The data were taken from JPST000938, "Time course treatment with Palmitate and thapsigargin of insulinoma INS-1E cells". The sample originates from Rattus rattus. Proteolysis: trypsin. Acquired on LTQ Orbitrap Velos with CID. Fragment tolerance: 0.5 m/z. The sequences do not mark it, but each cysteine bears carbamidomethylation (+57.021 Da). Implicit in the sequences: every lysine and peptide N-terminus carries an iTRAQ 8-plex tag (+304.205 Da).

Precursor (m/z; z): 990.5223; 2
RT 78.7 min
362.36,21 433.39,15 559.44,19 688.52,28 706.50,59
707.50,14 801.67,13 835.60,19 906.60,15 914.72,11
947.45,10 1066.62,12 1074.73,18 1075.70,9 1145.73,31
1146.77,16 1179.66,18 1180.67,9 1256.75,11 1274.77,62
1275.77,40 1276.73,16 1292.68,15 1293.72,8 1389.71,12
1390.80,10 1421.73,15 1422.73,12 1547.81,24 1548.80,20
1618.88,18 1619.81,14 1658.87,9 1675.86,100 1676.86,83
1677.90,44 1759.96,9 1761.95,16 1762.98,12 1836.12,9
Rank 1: GAGTDEACLIEILASR
ID confidence: confident, 99%
PTMs: only the fixed ones; Calculated monoisotopic mass: 1979.0300 Da; Explained intensity: 66%; Bond coverage: 10 of 15; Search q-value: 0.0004; Neutral mass: 1979.030 Da
Fragment assignments: b1 362.36 | b2 433.39 | y5 559.44 | y6 688.52 | b5 706.50 | b5 13C 707.50 | y7 801.67 | b6 835.60 | b7 906.60 | y8 914.72 | b8 1066.62 | y9 1074.73 | y9 13C 1075.70 | y10 1145.73 | y10 13C 1146.77 | b9 1179.66 | b9 13C 1180.67 | y11-H2O 1256.75 | y11 1274.77 | y11 13C 1275.77 | b10 1292.68 | b10 13C 1293.72 | y12 1389.71 | y12 13C 1390.80 | b11 1421.73 | b11 13C 1422.73 | y14 1547.81 | y14 13C 1548.80 | y15 1618.88 | y15 13C 1619.81